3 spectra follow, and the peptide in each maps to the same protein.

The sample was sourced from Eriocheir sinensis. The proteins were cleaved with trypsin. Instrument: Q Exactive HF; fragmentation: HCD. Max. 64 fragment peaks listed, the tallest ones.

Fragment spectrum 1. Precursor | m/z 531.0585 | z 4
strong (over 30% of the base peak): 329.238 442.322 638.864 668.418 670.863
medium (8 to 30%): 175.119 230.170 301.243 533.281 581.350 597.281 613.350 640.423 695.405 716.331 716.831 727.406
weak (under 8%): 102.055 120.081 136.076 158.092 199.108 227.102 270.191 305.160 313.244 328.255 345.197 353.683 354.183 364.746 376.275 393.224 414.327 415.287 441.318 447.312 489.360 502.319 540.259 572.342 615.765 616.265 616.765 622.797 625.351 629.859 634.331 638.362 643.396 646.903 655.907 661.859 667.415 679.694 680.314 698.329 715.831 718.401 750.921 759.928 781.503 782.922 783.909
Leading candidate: [+229.1629]-VIPELN[+0.9840]GK[+229.1629]LTGM[+15.9949]AFR
ID confidence: confident
Peak identities:
b2	442.322
b4	668.418
y10-CH4SO^2+	638.864
y10^2+	670.863
b1	329.238
cleaved tag	230.170
y9-CH4SO^2+	581.350
y9^2+	613.350
y11-CH4SO^2+	695.405
y11^2+	727.406
y5-CH4SO	533.281
a4	640.423
y5	597.281
a1	301.243
y1	175.119
internal PE	227.102
y6-CH4SO	634.331
y6	698.329
imm F	120.081
a2	414.327
internal PE-CO	199.108
internal LN[+0.9840]GK[+229.1629]	643.396
y3	393.224
y10-H2O^2+	661.859
b8-H2O^2+	646.903
internal GK[+229.1629]	415.287
y1-NH3	158.092
b5	781.503
b8^2+	655.907
y6-H2O	680.314
imm E	102.055
y12-H2O^2+	782.922
y4	540.259
y11-H2O^2+	718.401
y2-NH3	305.160

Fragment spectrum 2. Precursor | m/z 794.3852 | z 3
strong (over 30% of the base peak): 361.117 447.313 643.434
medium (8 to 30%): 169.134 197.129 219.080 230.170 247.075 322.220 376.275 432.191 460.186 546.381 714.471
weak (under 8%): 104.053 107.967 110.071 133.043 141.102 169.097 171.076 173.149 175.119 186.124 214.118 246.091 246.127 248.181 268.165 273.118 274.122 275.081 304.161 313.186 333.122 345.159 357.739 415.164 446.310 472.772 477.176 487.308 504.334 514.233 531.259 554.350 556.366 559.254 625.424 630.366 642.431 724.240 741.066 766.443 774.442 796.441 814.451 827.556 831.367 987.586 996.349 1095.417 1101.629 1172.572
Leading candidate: DMNVVSNASC[+57.0215]TTNC[+57.0215]LAPVAK[+229.1629]
ID confidence: confident
Peak identities:
y4	643.434
y2	447.313
b3	361.117
y5	714.471
y1	376.275
y4^2+	322.220
b4	460.186
internal PV-CO	169.134
cleaved tag	230.170
y3	546.381
b2	247.075
a2	219.080
a4	432.191
internal PV	197.129
internal NV-CO	186.124
b5	559.254
imm C(cam)	133.043
internal NV	214.118
y6	827.556
b8	831.367
internal AP	169.097
internal MNV	345.159
internal NC[+57.0215]	275.081
internal C[+57.0215]L-CO	246.127
internal APV	268.165
y5^2+	357.739
internal MN	246.091
internal C[+57.0215]L	274.122
y7	987.586
internal AP-CO	141.102
internal SNA	273.118
internal C[+57.0215]TTN	477.176
a3	333.122
internal NVV	313.186
a5	531.259
imm M	104.053
y8	1101.629
y4-H2O	625.424

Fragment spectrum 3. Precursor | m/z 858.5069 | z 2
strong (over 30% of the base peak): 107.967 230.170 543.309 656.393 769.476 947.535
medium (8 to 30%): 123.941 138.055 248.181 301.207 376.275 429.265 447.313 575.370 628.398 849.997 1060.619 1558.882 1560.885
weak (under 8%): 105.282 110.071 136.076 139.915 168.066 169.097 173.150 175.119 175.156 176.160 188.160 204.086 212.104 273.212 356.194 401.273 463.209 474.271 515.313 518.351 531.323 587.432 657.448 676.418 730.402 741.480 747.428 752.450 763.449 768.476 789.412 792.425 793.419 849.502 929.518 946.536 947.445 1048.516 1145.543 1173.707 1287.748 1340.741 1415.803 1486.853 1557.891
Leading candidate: [+229.1629]-AQNIIPSSTGAAK[+229.1629]
ID confidence: confident
Peak identities:
y8	947.535
b5	769.476
b4	656.393
cleaved tag	230.170
b3	543.309
y1	376.275
a4	628.398
y9	1060.619
b2	429.265
b1	301.207
parent-NH3^2+	849.997
y2	447.313
y4	575.370
y6	763.449
parent-H2O^2+	849.502
y5	676.418
a1	273.212
a5	741.480
a3	515.313
y10	1173.707
y3	518.351
y11	1287.748
y8-H2O	929.518
y8^2+	474.271
internal QNI	356.194
a2	401.273
b5-NH3	752.450
b12	1340.741
y12	1415.803

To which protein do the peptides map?
Glyceraldehyde-3-phosphate dehydrogenase (D7RF64).

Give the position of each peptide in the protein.
DMNVVSNASCTTNCLAPVAK (140-159), AQNIIPSSTGAAK (200-212), VIPELNGKLTGMAFR (217-231).

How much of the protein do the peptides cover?
14%, that is 48 of 333 residues.